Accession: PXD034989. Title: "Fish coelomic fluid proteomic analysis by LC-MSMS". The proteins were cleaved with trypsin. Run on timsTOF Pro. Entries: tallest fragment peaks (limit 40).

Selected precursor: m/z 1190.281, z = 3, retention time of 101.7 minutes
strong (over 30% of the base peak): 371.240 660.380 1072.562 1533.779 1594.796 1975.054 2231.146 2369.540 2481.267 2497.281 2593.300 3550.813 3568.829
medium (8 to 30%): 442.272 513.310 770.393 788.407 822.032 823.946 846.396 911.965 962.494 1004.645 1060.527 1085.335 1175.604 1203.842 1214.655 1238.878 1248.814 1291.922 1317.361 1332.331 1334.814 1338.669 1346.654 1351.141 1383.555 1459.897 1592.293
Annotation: y3 +PVR at 371.240, y4 +A at 442.272, y5 +A at 513.310, y6 +F at 660.380, y12 at 1175.604, y13 +Y at 1338.669, y16 +GQA at 1594.796, y24 at 2497.281, b8 at 846.396, b10 +LI at 1072.562, b14 at 1533.779, b18 at 1975.054, b21 +GQA at 2231.146, y25-NH3 at 2593.300, precursor at 3568.829
Peptide matches: {"GPFNIDTTLIFTNVITNIGQAYNSGTGVFAAPVR": "fairly high, 90%"}
Formula: C162H250N42O49
Calculated mass: 3567.8362 Da
Cleavages seen: 10 of 33
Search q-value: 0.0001
Order not shown by the fragments: G1-T8, F11-V14, I15-I18, G19-A21, N23-V28, P32-R34